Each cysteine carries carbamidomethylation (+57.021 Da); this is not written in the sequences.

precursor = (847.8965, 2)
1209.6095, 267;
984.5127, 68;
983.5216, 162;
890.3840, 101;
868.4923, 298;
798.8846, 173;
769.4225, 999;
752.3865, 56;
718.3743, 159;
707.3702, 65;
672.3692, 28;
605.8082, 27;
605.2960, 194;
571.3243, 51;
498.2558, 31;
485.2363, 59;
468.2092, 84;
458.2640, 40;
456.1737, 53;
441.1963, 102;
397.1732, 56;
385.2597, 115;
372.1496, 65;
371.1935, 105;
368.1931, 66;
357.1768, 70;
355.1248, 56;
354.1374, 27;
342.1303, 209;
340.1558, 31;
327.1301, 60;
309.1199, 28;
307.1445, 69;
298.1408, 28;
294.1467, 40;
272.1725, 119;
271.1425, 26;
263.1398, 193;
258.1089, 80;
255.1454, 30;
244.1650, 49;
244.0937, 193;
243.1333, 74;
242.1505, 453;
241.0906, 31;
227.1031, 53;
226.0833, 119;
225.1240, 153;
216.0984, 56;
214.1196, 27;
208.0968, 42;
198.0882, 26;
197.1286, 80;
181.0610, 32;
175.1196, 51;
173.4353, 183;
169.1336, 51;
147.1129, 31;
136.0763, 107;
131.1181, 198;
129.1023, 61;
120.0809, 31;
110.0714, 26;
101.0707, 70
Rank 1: QDLGADDYVIGSDQAK
Reliability: 0.80
Annotation: 101.0707 (a1) | 129.1023 (y1-H2O) | 136.0763 (imm. Y) | 147.1129 (y1) | 216.0984 (a2) | 226.0833 (b2-H2O) | 244.0937 (b2) | 357.1768 (b3) | 397.1732 (b4-NH3) | 468.2092 (b5-NH3) | 485.2363 (b5) | 605.2960 (y6) | 718.3743 (y7)

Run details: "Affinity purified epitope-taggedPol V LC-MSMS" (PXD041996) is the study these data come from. The sample was prepared from Arabidopsis thaliana. Sample details: strain: T87 cell line; material: cultured cells; genotype: stably expressing 3xFLAG-10xHis-NRPE1 and GFP; extract: anti-FLAG affinity purified Pol V complex; medium: JPL3 medium. Enzyme used for proteolysis: trypsin. Data were collected with HCD fragmentation on Q Exactive.